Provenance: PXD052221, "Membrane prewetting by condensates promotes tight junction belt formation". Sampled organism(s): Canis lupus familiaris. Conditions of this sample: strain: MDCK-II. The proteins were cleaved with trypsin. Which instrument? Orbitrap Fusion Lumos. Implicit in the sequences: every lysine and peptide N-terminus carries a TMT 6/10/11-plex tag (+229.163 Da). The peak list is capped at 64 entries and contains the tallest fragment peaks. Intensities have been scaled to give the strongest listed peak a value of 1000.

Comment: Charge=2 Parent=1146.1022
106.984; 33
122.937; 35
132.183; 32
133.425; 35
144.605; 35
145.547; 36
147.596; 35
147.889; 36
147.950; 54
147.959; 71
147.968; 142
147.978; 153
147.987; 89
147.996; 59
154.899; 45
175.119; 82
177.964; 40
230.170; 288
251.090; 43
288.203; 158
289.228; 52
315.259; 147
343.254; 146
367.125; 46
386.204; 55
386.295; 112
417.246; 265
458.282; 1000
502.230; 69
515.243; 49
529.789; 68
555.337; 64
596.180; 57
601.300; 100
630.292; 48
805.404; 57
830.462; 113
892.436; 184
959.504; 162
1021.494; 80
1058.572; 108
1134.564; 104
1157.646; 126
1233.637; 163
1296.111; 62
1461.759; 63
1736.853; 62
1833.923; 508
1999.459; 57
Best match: LDPFQEVVLESSSVDELR
Confidence: 0.99
Modifications: only the fixed ones; Calculated monoisotopic mass: 2290.1895 Da; Matched intensity: 69%; Bonds covered: 12 of 17; Neutral mass: 2290.190 Da; Residues the ladder does not order: F4-Q5, L9-E10, S12-D15
Interpreted peaks: 175.119 = y1; 230.170 = whole tag; 288.203 = y2; 315.259 = a1; 343.254 = b1; 417.246 = y3; 458.282 = b2; 502.230 = internal PFQE; 515.243 = y4-NH3; 555.337 = b3; 601.300 = internal PFQEV; 805.404 = y7; 830.462 = b5; 892.436 = y8; 959.504 = b6; 1058.572 = b7; 1134.564 = y10; 1157.646 = b8; 1233.637 = y11; 1833.923 = y16